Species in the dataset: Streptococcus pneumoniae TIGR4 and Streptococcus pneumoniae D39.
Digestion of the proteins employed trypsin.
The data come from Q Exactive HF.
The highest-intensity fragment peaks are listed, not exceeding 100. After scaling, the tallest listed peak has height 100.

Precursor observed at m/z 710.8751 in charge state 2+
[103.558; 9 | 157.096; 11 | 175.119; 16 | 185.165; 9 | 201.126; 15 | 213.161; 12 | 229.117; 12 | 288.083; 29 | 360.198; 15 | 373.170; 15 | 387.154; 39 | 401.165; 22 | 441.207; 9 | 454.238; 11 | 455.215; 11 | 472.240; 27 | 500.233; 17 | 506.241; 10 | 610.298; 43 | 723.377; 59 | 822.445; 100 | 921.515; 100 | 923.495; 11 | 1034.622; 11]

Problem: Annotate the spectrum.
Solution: 175.119: y_1 +R | 360.198: y_3 +GQ | 610.298: y_5 +SY | 723.377: y_6 +L | 822.445: y_7 +V | 921.515: y_8 +V | 157.096: b_2 +VG | 387.154: b_4 +DD | 500.233: b_5 +I | 506.241: y_4-NH3 | 472.240: a_5 | 185.165: internal IV-CO | 213.161: internal IV | 229.117: internal DI | 288.083: internal GDD | 401.165: internal GDDI

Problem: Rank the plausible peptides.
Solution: VGDDIVVLSYGQR - high, 99%

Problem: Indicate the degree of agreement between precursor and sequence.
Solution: The error is -0.1 ppm relative to the theoretical m/z of 710.8752.

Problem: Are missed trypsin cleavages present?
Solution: Missed sites: 0.

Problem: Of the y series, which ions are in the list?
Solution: y1, y3, y5, y6, y7 and y8.

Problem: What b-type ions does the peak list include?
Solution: b2, b4 and b5.